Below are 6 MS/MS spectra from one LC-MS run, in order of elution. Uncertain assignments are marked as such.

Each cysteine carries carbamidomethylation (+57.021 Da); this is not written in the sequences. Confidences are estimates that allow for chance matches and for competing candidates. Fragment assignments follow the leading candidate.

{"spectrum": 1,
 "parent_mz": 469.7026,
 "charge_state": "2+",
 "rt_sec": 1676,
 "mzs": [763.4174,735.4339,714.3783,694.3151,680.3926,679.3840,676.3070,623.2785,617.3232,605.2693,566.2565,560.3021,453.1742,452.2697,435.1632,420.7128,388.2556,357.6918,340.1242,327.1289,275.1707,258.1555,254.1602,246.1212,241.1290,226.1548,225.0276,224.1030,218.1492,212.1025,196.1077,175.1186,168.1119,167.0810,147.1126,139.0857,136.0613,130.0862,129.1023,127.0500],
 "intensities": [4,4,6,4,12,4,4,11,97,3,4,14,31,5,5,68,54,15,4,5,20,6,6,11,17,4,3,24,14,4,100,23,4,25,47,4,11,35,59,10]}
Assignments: b(2)-H3PO4 = 127.0500; y(1)-H2O = 129.1023; y(1)-NH3 = 130.0862; y(1) = 147.1126; int PGG = 212.1025; y(2) = 218.1492; b(3)-H3PO4 = 224.1030; b(2) = 225.0276; y(3) = 275.1707; int PGGD = 327.1289; y(8)(2+) = 357.6918; y(4) = 388.2556; prec-H3PO4(2+) = 420.7128; b(6)-H3PO4 = 453.1742; y(6) = 560.3021; b(7)-H3PO4 = 566.2565; y(7) = 617.3232; b(8)-H3PO4 = 623.2785; b(9)-H3PO4 = 694.3151; y(8) = 714.3783
Possible identities: {"GS(+79.97)PGGDLGAK": 0.99}
Intensity explained: 67%
Neutral mass: 937.391 Da

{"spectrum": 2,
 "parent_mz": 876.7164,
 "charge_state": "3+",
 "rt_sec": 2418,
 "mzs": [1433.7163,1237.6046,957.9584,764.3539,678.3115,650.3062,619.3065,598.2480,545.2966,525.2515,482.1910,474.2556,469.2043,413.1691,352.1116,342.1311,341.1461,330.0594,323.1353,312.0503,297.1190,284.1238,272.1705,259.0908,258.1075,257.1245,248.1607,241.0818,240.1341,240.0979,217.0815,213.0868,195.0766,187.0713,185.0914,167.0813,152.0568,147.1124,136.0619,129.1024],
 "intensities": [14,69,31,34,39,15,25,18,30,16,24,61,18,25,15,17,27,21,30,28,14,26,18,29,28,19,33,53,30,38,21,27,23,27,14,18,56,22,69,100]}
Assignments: y(1)-H2O = 129.1024; y(1) = 147.1124; b(2)-H2O = 213.0868; y(2) = 248.1607; int EPG = 284.1238; b(3)-H2O = 341.1461; b(3)-NH3 = 342.1311; int EPGE = 413.1691; b(4)-H2O = 469.2043; y(4) = 474.2556; y(5) = 545.2966; b(5)-H2O = 598.2480; y(11)(2+) = 619.3065; y(18)-H3PO4(2+) = 957.9584; y(11) = 1237.6046; y(13) = 1433.7163
Possible identities: {"ETQQEPGEES(+79.97)PVPSEEHLAPETK": 0.90}
Intensity explained: 44%
Neutral mass: 2627.127 Da

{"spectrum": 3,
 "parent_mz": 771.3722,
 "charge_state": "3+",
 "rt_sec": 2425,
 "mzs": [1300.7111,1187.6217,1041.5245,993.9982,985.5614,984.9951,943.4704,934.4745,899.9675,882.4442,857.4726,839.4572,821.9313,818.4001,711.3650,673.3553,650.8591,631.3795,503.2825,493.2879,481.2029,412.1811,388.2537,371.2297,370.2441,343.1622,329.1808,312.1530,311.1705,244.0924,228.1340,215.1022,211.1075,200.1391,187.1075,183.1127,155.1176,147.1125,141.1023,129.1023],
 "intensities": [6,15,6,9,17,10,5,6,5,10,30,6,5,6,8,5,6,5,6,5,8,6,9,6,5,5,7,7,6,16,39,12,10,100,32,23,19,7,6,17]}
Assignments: y(1)-H2O = 129.1023; y(1) = 147.1125; a(2) = 200.1391; b(2)-NH3 = 211.1075; b(2) = 228.1340; int DQ = 244.0924; b(3)-H2O = 311.1705; b(3)-NH3 = 312.1530; b(3) = 329.1808; int LND = 343.1622; y(3)-H2O = 370.2441; y(3)-NH3 = 371.2297; y(3) = 388.2537; y(8)(2+) = 493.2879; y(4) = 503.2825; y(5) = 631.3795; y(11)(2+) = 650.8591; int PEKDQL = 711.3650; y(14)(2+) = 821.9313; y(7)-H2O = 839.4572; y(7) = 857.4726; y(16)-H3PO4(2+) = 899.9675; y(17)-H3PO4(2+) = 943.4704; y(8) = 985.5614; y(18)-H3PO4(2+) = 993.9982; y(10) = 1187.6217; y(11) = 1300.7111
Possible identities: {"NLTSSS(+79.97)LNDISDKPEKDQLK": 0.55, "NLTSS(+79.97)SLNDISDKPEKDQLK": 0.40, "NLTS(+79.97)SSLNDISDKPEKDQLK": 0.05}
These differ only in where the modification sits.
Neutral mass: 2311.095 Da

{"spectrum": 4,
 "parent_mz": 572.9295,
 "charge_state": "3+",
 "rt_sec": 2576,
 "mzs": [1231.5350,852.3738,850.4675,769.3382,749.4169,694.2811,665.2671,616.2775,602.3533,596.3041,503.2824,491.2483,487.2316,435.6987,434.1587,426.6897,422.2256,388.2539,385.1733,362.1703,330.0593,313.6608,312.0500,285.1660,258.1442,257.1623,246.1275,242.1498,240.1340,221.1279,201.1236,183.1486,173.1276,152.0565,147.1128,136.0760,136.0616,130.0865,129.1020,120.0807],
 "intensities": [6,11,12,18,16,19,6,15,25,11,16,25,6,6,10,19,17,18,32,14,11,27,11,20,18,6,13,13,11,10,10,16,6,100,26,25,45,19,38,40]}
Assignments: imm(F) = 120.0807; y(1)-H2O = 129.1020; y(1)-NH3 = 130.0865; imm(Y) = 136.0760; y(1) = 147.1128; int LQ = 242.1498; b(4)-H3PO4(2+) = 246.1275; y(2)-H2O = 257.1623; y(2)-NH3 = 258.1442; b(2) = 285.1660; int FVD = 362.1703; b(6)-H3PO4(2+) = 385.1733; y(3) = 388.2539; b(3) = 422.2256; b(6)(2+) = 434.1587; b(7)-H3PO4(2+) = 435.6987; b(4)-H3PO4 = 491.2483; y(4) = 503.2824; y(5) = 602.3533; b(10)-H3PO4(2+) = 616.2775; b(10)(2+) = 665.2671; y(6) = 749.4169; b(6)-H3PO4 = 769.3382; y(7) = 850.4675; b(10)-H3PO4 = 1231.5350
Possible identities: {"RQHS(+79.97)YDTFVDLQK": 0.99}
Intensity explained: 59%
Neutral mass: 1715.767 Da

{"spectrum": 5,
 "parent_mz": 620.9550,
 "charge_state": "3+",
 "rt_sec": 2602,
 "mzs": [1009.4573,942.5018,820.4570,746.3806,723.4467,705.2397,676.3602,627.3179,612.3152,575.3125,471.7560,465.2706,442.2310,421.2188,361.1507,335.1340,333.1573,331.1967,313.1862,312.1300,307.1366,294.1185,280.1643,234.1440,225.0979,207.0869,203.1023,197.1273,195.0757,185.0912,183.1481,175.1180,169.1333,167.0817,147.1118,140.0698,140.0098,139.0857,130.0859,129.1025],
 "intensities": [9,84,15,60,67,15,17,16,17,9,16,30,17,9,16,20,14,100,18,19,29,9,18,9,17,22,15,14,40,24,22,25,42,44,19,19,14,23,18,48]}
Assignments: y(1)-H2O = 129.1025; y(1)-NH3 = 130.0859; y(1) = 147.1118; a(2) = 203.1023; y(2) = 234.1440; int SSH-H2O = 294.1185; int SSH = 312.1300; y(3)-H2O = 313.1862; y(3) = 331.1967; int SHPV = 421.2188; y(4)-NH3 = 442.2310; y(8)(2+) = 471.7560; int PVTWQ = 612.3152; y(11)(2+) = 627.3179; y(6) = 746.3806; y(8) = 942.5018
Possible identities: {"ETS(+79.97)PISSHPVTWQPSK": 0.80, "ET(+79.97)SPISSHPVTWQPSK": 0.10}
These differ only in where the modification sits.
Neutral mass: 1859.843 Da

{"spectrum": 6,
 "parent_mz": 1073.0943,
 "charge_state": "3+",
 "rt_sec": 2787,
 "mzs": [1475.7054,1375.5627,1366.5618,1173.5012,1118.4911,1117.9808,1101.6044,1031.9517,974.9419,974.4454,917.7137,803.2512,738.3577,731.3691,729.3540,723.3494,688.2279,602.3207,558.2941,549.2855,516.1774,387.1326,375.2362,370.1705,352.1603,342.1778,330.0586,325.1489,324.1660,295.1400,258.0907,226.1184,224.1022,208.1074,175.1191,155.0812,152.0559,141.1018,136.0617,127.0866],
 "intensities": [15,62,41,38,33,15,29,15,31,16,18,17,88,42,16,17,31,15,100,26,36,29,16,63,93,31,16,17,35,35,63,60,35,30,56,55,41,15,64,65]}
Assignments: a(2) = 127.0866; b(2) = 155.0812; y(1) = 175.1191; b(3)-H2O = 208.1074; b(3) = 226.1184; int PC = 258.0907; a(5) = 342.1778; b(5)-H2O = 352.1603; b(5) = 370.1705; y(3) = 375.2362; int PCE = 387.1326; int PCEE = 516.1774; y(10)-H3PO4(2+) = 558.2941; y(6)-H3PO4 = 602.3207; int PCEEGD = 688.2279; y(7)-H3PO4 = 731.3691; y(14)-H3PO4(2+) = 738.3577; y(18)-H3PO4(2+) = 974.4454; y(18)-H3PO4(2+) iso1 = 974.9419; y(19)-H3PO4(2+) = 1031.9517; y(21)-H3PO4(2+) = 1117.9808; y(21)-H3PO4(2+) iso1 = 1118.4911; y(25)-H3PO4(2+) = 1375.5627; y(14)-H3PO4 = 1475.7054
Possible identities: {"GPAGSPCEEGDDVEEDGTSDLRDEASS(+79.97)VTR": 0.50, "GPAGSPCEEGDDVEEDGTSDLRDEAS(+79.97)SVTR": 0.40}
These differ only in where the modification sits.
Neutral mass: 3216.261 Da

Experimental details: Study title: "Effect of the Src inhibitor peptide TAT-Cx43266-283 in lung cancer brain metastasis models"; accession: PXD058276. The sample was prepared from Mus musculus. Lysis in 8 M urea/HEPES with phosphatase inhibitors, reduction with DTT, alkylation with iodoacetamide, immobilized trypsin digestion, AssayMAP Bravo desalting and TiO2 phosphopeptide enrichment; LC-MS/MS on a Q Exactive. Sample conditions: extract: phosphopeptides (titanium dioxide enrichment). Proteolytic enzyme: trypsin. The experiment used Q Exactive as its mass spectrometer.